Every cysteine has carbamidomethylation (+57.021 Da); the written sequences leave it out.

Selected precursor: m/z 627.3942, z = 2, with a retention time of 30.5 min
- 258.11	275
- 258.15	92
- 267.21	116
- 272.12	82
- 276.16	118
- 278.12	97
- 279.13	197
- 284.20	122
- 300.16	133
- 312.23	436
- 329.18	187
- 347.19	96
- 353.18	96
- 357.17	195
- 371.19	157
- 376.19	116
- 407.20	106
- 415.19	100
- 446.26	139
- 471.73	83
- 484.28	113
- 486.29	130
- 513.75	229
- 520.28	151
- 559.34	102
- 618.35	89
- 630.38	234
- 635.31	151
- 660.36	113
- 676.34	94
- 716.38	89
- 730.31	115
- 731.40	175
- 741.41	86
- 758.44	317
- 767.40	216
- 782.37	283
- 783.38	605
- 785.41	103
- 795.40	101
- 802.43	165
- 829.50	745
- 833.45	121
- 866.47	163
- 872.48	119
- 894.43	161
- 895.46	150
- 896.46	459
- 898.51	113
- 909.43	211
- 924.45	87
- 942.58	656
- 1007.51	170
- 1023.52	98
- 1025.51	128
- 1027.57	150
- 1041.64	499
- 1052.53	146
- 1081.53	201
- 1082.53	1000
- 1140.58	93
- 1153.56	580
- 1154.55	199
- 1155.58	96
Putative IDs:
- VLVLAQALVEAK [0.98]
Modified residues: none
Theoretical neutral mass: 1252.7755 Da
Precursor mass error: -1.3 ppm
Backbone bonds with an ion: 7 of 11
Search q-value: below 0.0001
Protein match: Type I polyketide synthase (HNV28_07870, A0A7Y4IFE2)
Taxon: Myxococcus xanthus
Precursor neutral mass: 1252.774 Da
Residues whose order the peaks leave open: V1-L2, L4-A5, E10-K12
Marked peaks:
- 258.11	275 "unknown"
- 258.15	92 "unknown"
- 267.21	116 "unknown"
- 272.12	82 "unknown"
- 276.16	118 "unknown"
- 278.12	97 "unknown"
- 279.13	197 "unknown"
- 284.20	122 "int. VLA"
- 300.16	133 "int. VEA"
- 312.23	436 "b3"
- 329.18	187 "y3-18"
- 347.19	96 "y3"
- 353.18	96 "unknown"
- 357.17	195 "unknown"
- 371.19	157 "unknown"
- 376.19	116 "unknown"
- 407.20	106 "unknown"
- 415.19	100 "unknown"
- 446.26	139 "y4"
- 471.73	83 "unknown"
- 484.28	113 "unknown"
- 486.29	130 "unknown"
- 513.75	229 "unknown"
- 520.28	151 "unknown"
- 559.34	102 "y5"
- 618.35	89 "unknown"
- 630.38	234 "y6"
- 635.31	151 "unknown"
- 660.36	113 "unknown"
- 676.34	94 "unknown"
- 716.38	89 "unknown"
- 730.31	115 "unknown"
- 731.40	175 "unknown"
- 741.41	86 "y7-17"
- 758.44	317 "y7"
- 767.40	216 "unknown"
- 782.37	283 "unknown"
- 783.38	605 "unknown"
- 785.41	103 "unknown"
- 795.40	101 "unknown"
- 802.43	165 "unknown"
- 829.50	745 "unknown"
- 833.45	121 "unknown"
- 866.47	163 "unknown"
- 872.48	119 "unknown"
- 894.43	161 "unknown"
- 895.46	150 "unknown"
- 896.46	459 "unknown"
- 898.51	113 "unknown"
- 909.43	211 "unknown"
- 924.45	87 "unknown"
- 942.58	656 "y9"
- 1007.51	170 "unknown"
- 1023.52	98 "unknown"
- 1025.51	128 "unknown"
- 1027.57	150 "unknown"
- 1041.64	499 "y10"
- 1052.53	146 "unknown"
- 1081.53	201 "unknown"
- 1082.53	1000 "unknown"
- 1140.58	93 "unknown"
- 1153.56	580 "unknown"
- 1154.55	199 "unknown"
- 1155.58	96 "unknown"
Probable second peptide in the scan: VAGEIFDLMEK (2+), giving y2 276.16, y3 407.20, y4 520.28, y5 635.31, y7 895.46, y9 1081.53

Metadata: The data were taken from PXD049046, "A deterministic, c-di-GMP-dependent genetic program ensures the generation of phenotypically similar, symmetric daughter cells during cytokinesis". The sample under study is from Myxococcus xanthus. Conditions of this sample: material: cells; treatment: biotin 100 µM and cephalexin 35 µg/ml; time: 4 h; medium: 1% CTT liquid medium; extract: streptavidin enrichment of biotinylated proteins, on-bead tryptic digest. The protein sample was treated with trypsin for digestion. Data were collected with HCD fragmentation on Orbitrap Exploris 480.